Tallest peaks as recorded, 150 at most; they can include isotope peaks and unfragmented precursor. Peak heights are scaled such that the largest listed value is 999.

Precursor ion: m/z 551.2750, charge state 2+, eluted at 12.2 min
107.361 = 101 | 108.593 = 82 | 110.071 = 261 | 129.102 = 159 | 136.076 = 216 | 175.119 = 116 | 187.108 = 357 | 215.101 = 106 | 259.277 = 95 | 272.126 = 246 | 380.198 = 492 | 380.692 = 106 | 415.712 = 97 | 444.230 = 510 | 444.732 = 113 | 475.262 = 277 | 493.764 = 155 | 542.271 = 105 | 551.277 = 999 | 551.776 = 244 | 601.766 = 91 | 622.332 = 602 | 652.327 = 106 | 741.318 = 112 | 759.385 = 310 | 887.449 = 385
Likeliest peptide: DVGAHFSVNR
How sure: 0.99
Also possible: nothing close
Bonds covered: 7 of 9 | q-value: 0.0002 | Observed mass: 1100.535 Da | Order not fixed by the main ion series: S7-N9
Labelled peaks: immonium H at 110.071, y1 at 175.119, a2 at 187.108, b2 at 215.101, b3 at 272.126, y6++ at 380.198, y7++ at 415.712, y8++ at 444.230, y8++ isotope at 444.732, y4 at 475.262, y9++ at 493.764, precursor-H2O++ at 542.271, precursor++ at 551.277, precursor++ isotope at 551.776, y5 at 622.332, y6 at 759.385, y8 at 887.449

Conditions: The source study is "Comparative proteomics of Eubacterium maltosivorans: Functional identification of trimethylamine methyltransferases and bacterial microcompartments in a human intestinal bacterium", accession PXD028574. Taxonomy: Eubacterium maltosivorans. Experimental condition: material: cells; medium: basal medium with 2.5 g/L peptone and 2.5 g/L yeast extract; time: late exponential phase. Digestion was done with trypsin. Fragmentation: HCD; instrument: Orbitrap Exploris 480.